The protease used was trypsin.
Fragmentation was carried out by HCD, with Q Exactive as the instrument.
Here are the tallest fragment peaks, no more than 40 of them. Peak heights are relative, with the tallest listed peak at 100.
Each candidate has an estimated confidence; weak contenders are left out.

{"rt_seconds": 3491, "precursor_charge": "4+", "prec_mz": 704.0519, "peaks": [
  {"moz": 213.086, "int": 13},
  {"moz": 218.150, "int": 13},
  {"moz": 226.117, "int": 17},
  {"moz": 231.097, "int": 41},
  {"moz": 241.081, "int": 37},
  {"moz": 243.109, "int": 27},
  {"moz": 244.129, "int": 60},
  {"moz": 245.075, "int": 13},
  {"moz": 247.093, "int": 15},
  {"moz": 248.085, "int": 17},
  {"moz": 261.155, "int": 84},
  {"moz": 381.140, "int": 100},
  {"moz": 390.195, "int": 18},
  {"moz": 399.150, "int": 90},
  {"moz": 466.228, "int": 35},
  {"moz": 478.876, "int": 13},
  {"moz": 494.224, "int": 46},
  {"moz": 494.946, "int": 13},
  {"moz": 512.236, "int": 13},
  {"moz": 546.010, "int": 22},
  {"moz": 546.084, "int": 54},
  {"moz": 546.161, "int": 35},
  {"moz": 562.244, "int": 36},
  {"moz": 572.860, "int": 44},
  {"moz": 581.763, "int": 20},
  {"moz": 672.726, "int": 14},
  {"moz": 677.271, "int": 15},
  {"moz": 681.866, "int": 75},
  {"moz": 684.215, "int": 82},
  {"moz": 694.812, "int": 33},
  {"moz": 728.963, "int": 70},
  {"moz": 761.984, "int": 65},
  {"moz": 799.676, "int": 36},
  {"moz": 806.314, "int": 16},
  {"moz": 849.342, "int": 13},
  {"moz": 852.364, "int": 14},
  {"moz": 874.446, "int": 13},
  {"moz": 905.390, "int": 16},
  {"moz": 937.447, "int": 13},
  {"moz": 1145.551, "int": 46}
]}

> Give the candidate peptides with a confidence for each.
#1 EEGTLVDEDKGTDM(+15.99)DEKVEN(+0.98)GDENK [99%]

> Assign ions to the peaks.
261.155: y2, 390.195: y3, 562.244: y5, 677.271: y6, 806.314: y7, 905.390: y8, 581.763: y10(2+), 849.342: y15(2+), 728.963: y19(3+), 761.984: y20(3+), 799.676: y21(3+), 852.364: y23(3+), 244.129: y2-NH3, 241.081: b2-H2O, 399.150: b4-H2O, 512.236: b5-H2O, 231.097: a2, 245.075: DE internal

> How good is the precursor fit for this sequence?
From the calculated m/z, 704.0502, an error of +2.4 ppm follows.